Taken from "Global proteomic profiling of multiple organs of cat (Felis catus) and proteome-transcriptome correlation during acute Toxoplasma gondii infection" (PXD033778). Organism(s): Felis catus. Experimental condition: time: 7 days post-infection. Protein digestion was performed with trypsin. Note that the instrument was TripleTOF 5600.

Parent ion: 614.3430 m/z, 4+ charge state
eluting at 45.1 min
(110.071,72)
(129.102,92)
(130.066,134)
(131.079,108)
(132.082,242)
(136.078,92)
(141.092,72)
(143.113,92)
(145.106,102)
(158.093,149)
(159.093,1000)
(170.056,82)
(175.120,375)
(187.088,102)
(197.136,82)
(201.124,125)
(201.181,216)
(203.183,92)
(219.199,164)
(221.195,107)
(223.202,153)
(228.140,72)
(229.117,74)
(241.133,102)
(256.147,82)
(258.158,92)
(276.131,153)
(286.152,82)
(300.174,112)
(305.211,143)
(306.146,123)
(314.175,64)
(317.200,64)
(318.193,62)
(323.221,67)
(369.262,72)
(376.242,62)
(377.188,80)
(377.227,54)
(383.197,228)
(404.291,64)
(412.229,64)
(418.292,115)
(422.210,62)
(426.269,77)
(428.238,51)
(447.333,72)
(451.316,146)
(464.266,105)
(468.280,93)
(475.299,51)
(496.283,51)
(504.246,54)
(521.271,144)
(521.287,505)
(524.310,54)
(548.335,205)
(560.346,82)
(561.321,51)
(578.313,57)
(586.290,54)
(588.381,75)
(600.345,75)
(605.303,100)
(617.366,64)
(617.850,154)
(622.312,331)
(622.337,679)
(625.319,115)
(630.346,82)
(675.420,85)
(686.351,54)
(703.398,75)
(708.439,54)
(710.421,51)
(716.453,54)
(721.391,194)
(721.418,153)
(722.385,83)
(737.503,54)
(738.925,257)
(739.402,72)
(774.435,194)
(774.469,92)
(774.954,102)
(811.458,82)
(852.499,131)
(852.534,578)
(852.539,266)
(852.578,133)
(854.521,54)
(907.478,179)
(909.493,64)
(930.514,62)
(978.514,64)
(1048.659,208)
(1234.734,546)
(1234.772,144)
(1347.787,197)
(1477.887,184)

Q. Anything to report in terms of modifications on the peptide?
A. Yes, this peptide carries an iTRAQ 8-plex tag on the N-terminus and an iTRAQ 8-plex tag on K1.

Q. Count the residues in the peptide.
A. 17 residues long.

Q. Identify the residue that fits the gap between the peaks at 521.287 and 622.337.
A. The peaks are 101.050 apart, matching threonine (T) with residue mass 101.048.

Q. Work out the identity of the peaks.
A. [(158.093, "y1-NH3"), (159.093, "imm(W)"), (175.120, "y1"), (305.211, "tag ion"), (306.146, "internal-TGF"), (369.262, "b1²⁺"), (464.266, "y4"), (475.299, "b3²⁺"), (521.287, "y5"), (560.346, "b5²⁺"), (605.303, "y6-NH3"), (622.337, "y6"), (625.319, "internal-PVADLE"), (703.398, "y7-H2O"), (721.391, "y7"), (737.503, "b1"), (738.925, "b8²⁺"), (774.435, "b9²⁺"), (852.539, "b2"), (907.478, "y8"), (978.514, "y9"), (1048.659, "b4"), (1234.734, "b6"), (1347.787, "b7")]

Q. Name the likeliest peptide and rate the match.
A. [iTRAQ8plex]-K[iTRAQ8plex]DPVADLEAWVTGFAAR
Match confidence: 99%